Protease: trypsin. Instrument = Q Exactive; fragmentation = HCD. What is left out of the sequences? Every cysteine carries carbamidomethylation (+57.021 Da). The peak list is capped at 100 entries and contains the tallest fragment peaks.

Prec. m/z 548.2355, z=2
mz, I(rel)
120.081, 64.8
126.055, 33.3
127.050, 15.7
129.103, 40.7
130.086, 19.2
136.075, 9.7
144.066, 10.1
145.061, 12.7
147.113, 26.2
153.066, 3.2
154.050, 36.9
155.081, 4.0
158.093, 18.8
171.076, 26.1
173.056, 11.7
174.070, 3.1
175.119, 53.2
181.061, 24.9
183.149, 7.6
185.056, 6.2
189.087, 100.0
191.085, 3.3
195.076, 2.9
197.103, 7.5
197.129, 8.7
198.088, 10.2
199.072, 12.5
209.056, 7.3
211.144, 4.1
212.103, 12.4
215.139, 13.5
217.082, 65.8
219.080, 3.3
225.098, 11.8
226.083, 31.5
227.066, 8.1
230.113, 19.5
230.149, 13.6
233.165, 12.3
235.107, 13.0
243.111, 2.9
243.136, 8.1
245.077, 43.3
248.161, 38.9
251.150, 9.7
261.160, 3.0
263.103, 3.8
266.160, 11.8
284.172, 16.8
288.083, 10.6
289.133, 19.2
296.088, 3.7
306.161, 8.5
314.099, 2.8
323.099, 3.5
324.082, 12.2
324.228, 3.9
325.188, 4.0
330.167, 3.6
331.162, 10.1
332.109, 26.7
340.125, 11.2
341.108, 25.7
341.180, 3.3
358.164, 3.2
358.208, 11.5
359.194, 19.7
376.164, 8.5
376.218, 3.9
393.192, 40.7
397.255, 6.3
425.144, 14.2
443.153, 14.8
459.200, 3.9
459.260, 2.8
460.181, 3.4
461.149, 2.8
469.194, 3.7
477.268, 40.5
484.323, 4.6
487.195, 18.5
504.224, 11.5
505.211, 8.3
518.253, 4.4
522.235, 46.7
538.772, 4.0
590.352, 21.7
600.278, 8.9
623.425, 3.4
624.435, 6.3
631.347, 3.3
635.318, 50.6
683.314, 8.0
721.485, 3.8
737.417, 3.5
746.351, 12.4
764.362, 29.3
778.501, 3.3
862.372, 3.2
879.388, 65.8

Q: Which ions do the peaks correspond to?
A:
y1+ +R	175.119
y2+ +M	306.161
y3+ +S	393.192
y4+ +E	522.235
y5+ +I	635.318
y6+ +E	764.362
y7+ +D	879.388
b2+ +SE	217.082
b3+ +D	332.109
b4+ +E	461.149
y1-NH3+	158.093
y2-NH3+	289.133
y3-NH3+	376.164
y4-H2O+	504.224
y4-NH3+	505.211
y6-H2O+	746.351
b2-H2O+	199.072
b3-H2O+	314.099
a2+	189.087
IES internal	330.167
DEI internal	358.164

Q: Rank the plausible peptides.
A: {"SEDEIESMR": 0.99}

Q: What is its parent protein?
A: DNA-directed RNA polymerase subunit alpha (rpoA, Q73PK8), residues 298 to 306.

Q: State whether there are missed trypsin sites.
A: Missed sites: 0.

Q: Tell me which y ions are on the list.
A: y1, y2, y3, y4, y5, y6 and y7.

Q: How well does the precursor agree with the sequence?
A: Calculated m/z 548.2348 implies an error of +1.3 ppm.